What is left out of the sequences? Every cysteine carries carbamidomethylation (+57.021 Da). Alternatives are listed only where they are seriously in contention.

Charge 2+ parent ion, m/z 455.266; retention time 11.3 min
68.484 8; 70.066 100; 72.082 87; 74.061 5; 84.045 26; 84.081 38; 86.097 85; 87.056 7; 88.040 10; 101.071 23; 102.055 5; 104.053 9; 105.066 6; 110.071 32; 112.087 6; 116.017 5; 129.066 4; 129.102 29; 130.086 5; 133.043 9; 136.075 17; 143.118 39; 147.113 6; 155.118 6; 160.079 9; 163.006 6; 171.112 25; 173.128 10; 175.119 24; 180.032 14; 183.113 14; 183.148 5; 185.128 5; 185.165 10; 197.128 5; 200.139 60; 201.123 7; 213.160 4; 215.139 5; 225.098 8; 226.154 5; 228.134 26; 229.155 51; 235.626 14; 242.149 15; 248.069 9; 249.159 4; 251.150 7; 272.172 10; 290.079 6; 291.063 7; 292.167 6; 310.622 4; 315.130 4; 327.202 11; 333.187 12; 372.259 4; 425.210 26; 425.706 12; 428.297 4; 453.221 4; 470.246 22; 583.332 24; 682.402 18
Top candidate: NLVLHSAR - near certain, 98%
Modified residues: none | Calculated monoisotopic mass: 908.5192 Da | Share of listed intensity explained: 40% | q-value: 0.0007 | Protein match: Basement membrane-specific heparan sulfate proteoglycan core protein (HSPG2, P98160) | Order not fixed by the main ion series: N1-L2, S6-A7
Annotated peaks:
72.082	immonium V
86.097	immonium L/I
87.056	a1
110.071	immonium H
112.087	immonium R-NH3
175.119	y1
200.139	a2
228.134	b2
235.626	y4^2
292.167	y5^2
327.202	b3
333.187	y3
453.221	y4-NH3
470.246	y4
583.332	y5
682.402	y6

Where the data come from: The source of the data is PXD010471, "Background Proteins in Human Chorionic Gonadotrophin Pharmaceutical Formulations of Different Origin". The specimen is from Homo sapiens. The study surveys proteins other than human chorionic gonadotrophin in commercial hCG pharmaceutical formulations. Several batches of urine-derived products and one recombinant product were digested and analysed by shotgun proteomics to identify contaminating urinary proteins. Enzymatic digestion was performed using trypsin. The spectra come from Q Exactive, and fragmentation was by HCD.